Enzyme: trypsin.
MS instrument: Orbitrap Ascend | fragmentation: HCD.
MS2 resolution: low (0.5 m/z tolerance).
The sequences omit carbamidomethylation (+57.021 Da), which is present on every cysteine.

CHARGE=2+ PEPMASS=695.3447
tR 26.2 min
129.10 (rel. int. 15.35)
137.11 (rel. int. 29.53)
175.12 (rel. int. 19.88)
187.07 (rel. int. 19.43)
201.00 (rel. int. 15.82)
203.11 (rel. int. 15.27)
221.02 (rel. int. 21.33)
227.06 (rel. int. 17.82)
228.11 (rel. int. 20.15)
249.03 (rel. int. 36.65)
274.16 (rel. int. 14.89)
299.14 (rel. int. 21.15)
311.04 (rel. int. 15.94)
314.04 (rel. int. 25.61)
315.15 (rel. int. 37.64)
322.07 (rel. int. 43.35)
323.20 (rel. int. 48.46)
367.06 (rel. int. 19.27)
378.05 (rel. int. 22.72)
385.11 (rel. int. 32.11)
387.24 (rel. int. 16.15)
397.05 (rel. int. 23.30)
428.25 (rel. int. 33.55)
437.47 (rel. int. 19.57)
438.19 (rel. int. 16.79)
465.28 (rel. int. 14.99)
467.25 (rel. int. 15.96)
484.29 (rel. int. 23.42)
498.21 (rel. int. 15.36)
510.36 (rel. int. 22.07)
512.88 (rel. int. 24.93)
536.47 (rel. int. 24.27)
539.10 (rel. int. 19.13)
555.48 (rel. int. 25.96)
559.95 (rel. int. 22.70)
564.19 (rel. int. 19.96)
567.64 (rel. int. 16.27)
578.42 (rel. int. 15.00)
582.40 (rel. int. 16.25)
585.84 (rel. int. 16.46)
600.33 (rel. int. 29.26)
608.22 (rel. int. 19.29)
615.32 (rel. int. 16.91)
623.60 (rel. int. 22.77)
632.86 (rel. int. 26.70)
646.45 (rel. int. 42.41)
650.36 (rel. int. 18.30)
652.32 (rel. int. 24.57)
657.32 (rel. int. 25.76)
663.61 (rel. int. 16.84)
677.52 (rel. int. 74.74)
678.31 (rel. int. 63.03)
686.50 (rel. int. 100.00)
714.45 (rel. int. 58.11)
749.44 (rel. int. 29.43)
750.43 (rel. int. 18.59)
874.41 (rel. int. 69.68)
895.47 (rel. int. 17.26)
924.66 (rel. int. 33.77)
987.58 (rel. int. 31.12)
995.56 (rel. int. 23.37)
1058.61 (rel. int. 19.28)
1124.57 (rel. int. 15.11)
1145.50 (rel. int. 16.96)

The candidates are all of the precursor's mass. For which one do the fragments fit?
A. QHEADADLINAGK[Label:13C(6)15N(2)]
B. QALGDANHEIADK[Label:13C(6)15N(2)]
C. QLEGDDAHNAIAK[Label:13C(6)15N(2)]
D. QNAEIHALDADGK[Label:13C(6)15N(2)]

A fits best. Matches (b and y ions) = 8 for A, 2 for B, 4 for C and 3 for D.

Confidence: 0.99
Labelled peaks: y1-H2O 137.11, b2-NH3 249.03, a3 367.06, b3-NH3 378.05, y4 397.05, a4 438.19, y5 510.36, b5-NH3 564.19, y6 623.60, b6 652.32, precursor-H2O 2+ 686.50, y9 924.66, y10 995.56, y11 1124.57